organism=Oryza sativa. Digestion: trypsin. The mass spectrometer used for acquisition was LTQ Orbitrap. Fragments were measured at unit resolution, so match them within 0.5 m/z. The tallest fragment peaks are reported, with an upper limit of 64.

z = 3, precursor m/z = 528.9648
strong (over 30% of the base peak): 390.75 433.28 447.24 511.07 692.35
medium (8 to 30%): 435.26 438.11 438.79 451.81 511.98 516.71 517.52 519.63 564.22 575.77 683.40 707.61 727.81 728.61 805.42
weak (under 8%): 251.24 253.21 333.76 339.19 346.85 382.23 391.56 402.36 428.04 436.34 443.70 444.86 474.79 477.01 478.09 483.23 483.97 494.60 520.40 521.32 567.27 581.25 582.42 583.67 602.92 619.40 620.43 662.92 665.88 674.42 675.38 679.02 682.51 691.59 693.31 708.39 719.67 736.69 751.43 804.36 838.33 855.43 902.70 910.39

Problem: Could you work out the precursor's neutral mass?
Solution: (m/z − 1.00728) × 3 = 1583.873 Da.

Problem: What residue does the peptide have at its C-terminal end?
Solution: That is lysine (K).

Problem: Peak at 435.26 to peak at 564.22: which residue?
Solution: A gap of 128.96 fits glutamate (E), residue mass 129.04.

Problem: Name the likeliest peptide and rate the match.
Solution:
  LRGELNPLQESSGGK (confident, 99%)

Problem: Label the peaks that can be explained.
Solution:
- y_5, 435.26
- y_6, 564.22
- y_7, 692.35
- y_7++, 346.85
- y_8, 805.42
- y_9++, 451.81
- b_6, 683.40
- b_7++, 390.75
- b_8++, 447.24
- b_9++, 511.07
- b_10++, 575.77
- b_11++, 619.40
- b_12++, 662.92
- b_2-NH3, 253.21
- y_7 iso1, 693.31